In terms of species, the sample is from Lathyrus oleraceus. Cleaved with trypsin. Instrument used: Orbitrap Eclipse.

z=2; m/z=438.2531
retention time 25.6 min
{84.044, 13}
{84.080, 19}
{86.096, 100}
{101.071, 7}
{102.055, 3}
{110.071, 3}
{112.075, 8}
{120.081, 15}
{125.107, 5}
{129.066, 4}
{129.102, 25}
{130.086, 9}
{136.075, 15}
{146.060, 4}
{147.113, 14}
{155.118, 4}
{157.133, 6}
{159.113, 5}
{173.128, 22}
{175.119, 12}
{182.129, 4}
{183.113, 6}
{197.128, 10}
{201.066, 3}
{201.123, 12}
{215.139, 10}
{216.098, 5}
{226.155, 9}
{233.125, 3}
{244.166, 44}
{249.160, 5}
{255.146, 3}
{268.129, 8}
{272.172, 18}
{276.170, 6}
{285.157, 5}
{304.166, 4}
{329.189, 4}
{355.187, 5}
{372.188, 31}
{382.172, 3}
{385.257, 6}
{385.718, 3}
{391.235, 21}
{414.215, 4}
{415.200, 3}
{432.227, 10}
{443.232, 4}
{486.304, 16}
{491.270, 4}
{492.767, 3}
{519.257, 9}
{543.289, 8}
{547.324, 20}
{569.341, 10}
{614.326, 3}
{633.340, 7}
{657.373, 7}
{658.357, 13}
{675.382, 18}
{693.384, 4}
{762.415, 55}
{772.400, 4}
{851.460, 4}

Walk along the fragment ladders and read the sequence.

Since the precursor at m/z 438.2531 has charge 2+, its neutral mass is 874.492 Da.

For the y series, read from the C-terminus and start from water plus a proton (19.018):
y1 147.113: +128.095 = K
y2 244.166: +97.053 = P
y3 391.235: +147.069 = F
y(n) 675.382: +284.147 = a gap (could be F + H, or Q + R, in either order)
y(n) 762.415: +87.033 = S
Gap from the last y ion to MH+: 113.08 = L/I

Start at 1.007 (a proton) and follow the b series from the N-terminus:
b2 201.123: +200.116 = a gap (could be L/I + S, or T + V, in either order)
b4 372.188: +171.065 = a gap (could be G + N, in either order)

From b 372.188, y 391.235 and the neutral mass: 113.08 = L/I

Reading, N- to C-terminus: LS<171.065>LFPK (unresolved stretches are given as masses). L stands for leucine or isoleucine, which have the same mass.

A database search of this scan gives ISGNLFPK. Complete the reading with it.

171.065 Da is GN, whose residues add up to 171.064.
Total: 874.491 Da calculated, 874.492 Da from the precursor.

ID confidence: high
Fragment assignments: 84.08 imm. K-NH3; 86.10 imm. L/I; 120.08 imm. F; 129.10 y1-H2O; 130.09 y1-NH3; 147.11 y1; 173.13 a2; 183.11 b2-H2O; 201.12 b2; 226.16 y2-H2O; 244.17 y2; 285.16 GNL internal; 372.19 b4; 391.24 y3; 432.23 GNLF internal; 486.30 y4-H2O; 614.33 b6-H2O; 658.36 y6-NH3; 675.38 y6; 762.42 y7